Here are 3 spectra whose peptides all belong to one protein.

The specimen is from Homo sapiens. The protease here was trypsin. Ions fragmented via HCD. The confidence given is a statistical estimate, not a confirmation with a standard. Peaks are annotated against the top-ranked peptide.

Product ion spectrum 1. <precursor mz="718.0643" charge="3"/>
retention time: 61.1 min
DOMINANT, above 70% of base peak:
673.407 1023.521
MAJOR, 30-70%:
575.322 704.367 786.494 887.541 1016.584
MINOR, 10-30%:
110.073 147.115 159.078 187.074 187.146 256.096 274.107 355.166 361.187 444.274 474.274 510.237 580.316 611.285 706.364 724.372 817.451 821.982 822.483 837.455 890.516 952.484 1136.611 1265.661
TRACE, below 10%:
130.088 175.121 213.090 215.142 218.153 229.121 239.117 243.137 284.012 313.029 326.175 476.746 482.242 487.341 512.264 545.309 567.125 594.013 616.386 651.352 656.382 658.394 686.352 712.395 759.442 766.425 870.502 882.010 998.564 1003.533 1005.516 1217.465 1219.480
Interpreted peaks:
- y1 +K, 147.115
- y2 +A, 218.153
- y4 +RL, 487.341
- y5 +E, 616.386
- y6 +G, 673.407
- y7 +L, 786.494
- y8 +T, 887.541
- y8^2, 444.274
- y9 +E, 1016.584
- y15^2, 821.982
- y16^2 +H, 890.516
- b2 +DA, 187.074
- b3 +S, 274.107
- b5 +VH, 510.237
- b6 +T, 611.285
- b7 +L, 724.372
- b8 +L, 837.455
- b9 +D, 952.484
- b9^2, 476.746
- b10 +A, 1023.521
- b10^2, 512.264
- b11 +L, 1136.611
- b12 +E, 1265.661
- y1-NH3, 130.088
- y6-NH3, 656.382
- b3-H2O, 256.096
- b4-H2O, 355.166
- b7-H2O, 706.364
- b10-H2O, 1005.516
- a2, 159.078
- a5, 482.242
- prec-NH3^3, 712.395
- int(TL-CO), 187.146
- int(TL), 215.142
- int(LD), 229.121
- int(HT), 239.117
- int(LE), 243.137
- imm. H, 110.073
- y15^2+i, 822.483
Possible peptides:
1. DASVHTLLDALETLGERLAK, very high

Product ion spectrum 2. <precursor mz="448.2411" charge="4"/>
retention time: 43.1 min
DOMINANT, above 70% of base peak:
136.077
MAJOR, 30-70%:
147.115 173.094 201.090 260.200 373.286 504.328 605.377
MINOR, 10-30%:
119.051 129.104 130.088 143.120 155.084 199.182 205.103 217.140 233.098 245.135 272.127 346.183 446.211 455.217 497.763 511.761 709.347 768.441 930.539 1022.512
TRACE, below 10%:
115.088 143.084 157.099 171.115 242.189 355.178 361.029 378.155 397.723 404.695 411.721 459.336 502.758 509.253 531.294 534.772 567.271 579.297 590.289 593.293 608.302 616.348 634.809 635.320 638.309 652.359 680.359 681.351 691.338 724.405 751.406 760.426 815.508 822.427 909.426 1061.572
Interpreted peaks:
- y1 +K, 147.115
- y2 +I, 260.200
- y3 +L, 373.286
- y4 +M, 504.328
- y5 +T, 605.377
- y6 +Y, 768.441
- y12^2, 724.405
- b2 +AE, 201.090
- b3 +A, 272.127
- b8^2, 404.695
- b9 +T, 909.426
- b9^2, 455.217
- b10 +L, 1022.512
- b10^2, 511.761
- b11^2 +Y, 593.293
- b15^2, 822.427
- y1-H2O, 129.104
- y1-NH3, 130.088
- y2-H2O, 242.189
- b9-H2O^2, 446.211
- b10-H2O^2, 502.758
- b12-H2O^2, 634.809
- a2, 173.094
- int(AA-CO), 115.088
- int(AA), 143.084
- int(TM-CO), 205.103
- int(ML-CO), 217.140
- int(TM), 233.098
- int(ML), 245.135
- int(TML), 346.183
- int(LYTM), 509.253
- imm. Y, 136.077
Possible peptides:
1. AEAAGHRDTLYTMLIK, very high

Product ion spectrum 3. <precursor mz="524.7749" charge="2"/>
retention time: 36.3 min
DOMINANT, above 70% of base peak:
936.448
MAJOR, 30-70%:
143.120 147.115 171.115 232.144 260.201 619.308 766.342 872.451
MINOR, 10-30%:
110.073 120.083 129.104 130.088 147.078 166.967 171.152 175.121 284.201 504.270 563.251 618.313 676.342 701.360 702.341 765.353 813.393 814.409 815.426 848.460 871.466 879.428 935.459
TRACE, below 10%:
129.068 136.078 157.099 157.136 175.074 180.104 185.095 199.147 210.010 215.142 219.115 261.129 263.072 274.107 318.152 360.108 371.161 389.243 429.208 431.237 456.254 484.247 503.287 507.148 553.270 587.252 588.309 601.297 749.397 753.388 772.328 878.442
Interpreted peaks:
- y1 +K, 147.115
- y2 +I, 260.201
- y3 +E, 389.243
- y4 +N, 503.287
- y5 +D, 618.313
- y6 +M(+15.99), 765.353
- y7 +L, 878.442
- y8 +G, 935.459
- b2 +LG, 171.115
- b3 +L, 284.201
- b4 +M(+15.99), 431.237
- y1-H2O, 129.104
- y1-NH3, 130.088
- y5-NH3, 601.297
- y8-CH4SO, 871.466
- b7-NH3, 772.328
- a2, 143.120
- int(GLM(+15.99)), 318.152
Possible peptides:
1. LGLM(+15.99)DNEIK, very high

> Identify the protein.
Tumor necrosis factor receptor superfamily member 10B (TNFRSF10B, O14763).

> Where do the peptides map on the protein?
LGLMDNEIK (361-369), AEAAGHRDTLYTMLIK (373-388), DASVHTLLDALETLGERLAK (396-415).

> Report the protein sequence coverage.
A total of 45 of 440 residues (10%).